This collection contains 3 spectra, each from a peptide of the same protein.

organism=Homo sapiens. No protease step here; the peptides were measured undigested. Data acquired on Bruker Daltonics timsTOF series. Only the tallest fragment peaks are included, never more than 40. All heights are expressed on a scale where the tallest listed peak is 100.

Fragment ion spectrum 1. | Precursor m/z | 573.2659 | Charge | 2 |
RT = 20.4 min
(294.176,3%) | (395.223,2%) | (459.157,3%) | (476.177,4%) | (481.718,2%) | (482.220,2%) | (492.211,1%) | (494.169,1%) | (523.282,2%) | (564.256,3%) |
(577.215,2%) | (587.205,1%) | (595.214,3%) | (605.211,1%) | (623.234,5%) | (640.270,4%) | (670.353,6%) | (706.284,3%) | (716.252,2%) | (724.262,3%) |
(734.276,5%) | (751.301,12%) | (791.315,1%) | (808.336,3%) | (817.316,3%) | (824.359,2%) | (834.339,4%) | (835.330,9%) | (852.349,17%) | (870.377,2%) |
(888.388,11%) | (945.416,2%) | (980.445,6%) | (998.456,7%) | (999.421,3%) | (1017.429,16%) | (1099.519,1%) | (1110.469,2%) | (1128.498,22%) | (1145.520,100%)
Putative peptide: KECDFQTKF, 99%
Marked peaks:
(294.176,3%) <y2> | (395.223,2%) <y3> | (459.157,3%) <b4-NH3> | (476.177,4%) <b4> | (481.718,2%) <b8-H2O^2> | (482.220,2%) <b8-NH3^2> | (492.211,1%) <internal-DFQT> | (494.169,1%) <internal-CDFQ> | (523.282,2%) <y4> | (564.256,3%) <parent-H2O^2> |
(577.215,2%) <none> | (587.205,1%) <none> | (595.214,3%) <none> | (605.211,1%) <none> | (623.234,5%) <b5> | (640.270,4%) <none> | (670.353,6%) <y5> | (706.284,3%) <none> | (716.252,2%) <none> | (724.262,3%) <none> |
(734.276,5%) <b6-NH3> | (751.301,12%) <b6> | (791.315,1%) <none> | (808.336,3%) <none> | (817.316,3%) <none> | (824.359,2%) <a7> | (834.339,4%) <b7-H2O> | (835.330,9%) <b7-NH3> | (852.349,17%) <b7> | (870.377,2%) <y7-H2O> |
(888.388,11%) <y7> | (945.416,2%) <none> | (980.445,6%) <b8> | (998.456,7%) <none> | (999.421,3%) <y8-H2O> | (1017.429,16%) <y8> | (1099.519,1%) <none> | (1110.469,2%) <none> | (1128.498,22%) <none> | (1145.520,100%) <parent>

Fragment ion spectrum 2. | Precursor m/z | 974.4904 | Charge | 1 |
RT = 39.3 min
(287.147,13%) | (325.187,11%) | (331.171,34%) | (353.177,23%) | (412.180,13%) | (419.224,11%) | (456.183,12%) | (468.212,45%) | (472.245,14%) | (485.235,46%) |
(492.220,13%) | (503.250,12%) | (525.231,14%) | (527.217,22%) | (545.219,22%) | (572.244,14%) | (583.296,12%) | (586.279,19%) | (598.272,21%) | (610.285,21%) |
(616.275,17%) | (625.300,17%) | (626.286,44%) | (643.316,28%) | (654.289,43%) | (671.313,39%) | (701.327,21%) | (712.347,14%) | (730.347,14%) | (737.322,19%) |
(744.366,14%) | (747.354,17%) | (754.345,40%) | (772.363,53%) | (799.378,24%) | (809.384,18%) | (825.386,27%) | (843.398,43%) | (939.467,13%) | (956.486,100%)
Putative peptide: QVAADWTAL, 99%
Marked peaks:
(287.147,13%) <none> | (325.187,11%) <none> | (331.171,34%) <none> | (353.177,23%) <b4-NH3> | (412.180,13%) <none> | (419.224,11%) <none> | (456.183,12%) <none> | (468.212,45%) <b5-NH3> | (472.245,14%) <none> | (485.235,46%) <b5> |
(492.220,13%) <none> | (503.250,12%) <none> | (525.231,14%) <none> | (527.217,22%) <none> | (545.219,22%) <none> | (572.244,14%) <none> | (583.296,12%) <none> | (586.279,19%) <none> | (598.272,21%) <none> | (610.285,21%) <none> |
(616.275,17%) <none> | (625.300,17%) <none> | (626.286,44%) <none> | (643.316,28%) <a6> | (654.289,43%) <b6-NH3> | (671.313,39%) <b6> | (701.327,21%) <none> | (712.347,14%) <none> | (730.347,14%) <none> | (737.322,19%) <none> |
(744.366,14%) <a7> | (747.354,17%) <none> | (754.345,40%) <b7-H2O> | (772.363,53%) <b7> | (799.378,24%) <none> | (809.384,18%) <none> | (825.386,27%) <b8-H2O> | (843.398,43%) <b8> | (939.467,13%) <none> | (956.486,100%) <parent-H2O>

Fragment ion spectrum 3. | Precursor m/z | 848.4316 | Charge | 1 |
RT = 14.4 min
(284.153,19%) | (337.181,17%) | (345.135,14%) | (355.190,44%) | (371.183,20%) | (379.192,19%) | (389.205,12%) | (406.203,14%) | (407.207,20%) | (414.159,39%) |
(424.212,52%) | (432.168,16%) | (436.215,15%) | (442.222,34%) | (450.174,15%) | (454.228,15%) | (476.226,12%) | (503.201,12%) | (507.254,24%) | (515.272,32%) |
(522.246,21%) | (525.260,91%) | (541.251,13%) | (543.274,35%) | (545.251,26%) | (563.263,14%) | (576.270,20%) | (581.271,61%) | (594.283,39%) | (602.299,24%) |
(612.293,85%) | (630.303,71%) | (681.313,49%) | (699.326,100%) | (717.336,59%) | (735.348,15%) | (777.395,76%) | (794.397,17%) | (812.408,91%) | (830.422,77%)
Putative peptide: APVSSTSSL, 99%
Marked peaks:
(284.153,19%) <internal-PVS> | (337.181,17%) <b4-H2O> | (345.135,14%) <none> | (355.190,44%) <b4> | (371.183,20%) <internal-PVSS> | (379.192,19%) <none> | (389.205,12%) <y4-H2O> | (406.203,14%) <none> | (407.207,20%) <y4> | (414.159,39%) <none> |
(424.212,52%) <b5-H2O> | (432.168,16%) <none> | (436.215,15%) <none> | (442.222,34%) <b5> | (450.174,15%) <none> | (454.228,15%) <none> | (476.226,12%) <y5-H2O> | (503.201,12%) <none> | (507.254,24%) <none> | (515.272,32%) <a6> |
(522.246,21%) <none> | (525.260,91%) <b6-H2O> | (541.251,13%) <none> | (543.274,35%) <b6> | (545.251,26%) <none> | (563.263,14%) <y6-H2O> | (576.270,20%) <none> | (581.271,61%) <y6> | (594.283,39%) <none> | (602.299,24%) <a7> |
(612.293,85%) <b7-H2O> | (630.303,71%) <b7> | (681.313,49%) <none> | (699.326,100%) <b8-H2O> | (717.336,59%) <b8> | (735.348,15%) <none> | (777.395,76%) <y8> | (794.397,17%) <none> | (812.408,91%) <none> | (830.422,77%) <parent-H2O>

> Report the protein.
Myeloid differentiation primary response protein MyD88 (MYD88, Q99836).

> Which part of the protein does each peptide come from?
APVSSTSSL (12-20), QVAADWTAL (42-50), KECDFQTKF (231-239).

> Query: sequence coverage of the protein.
Coverage by residue: 27 of 296 (9%).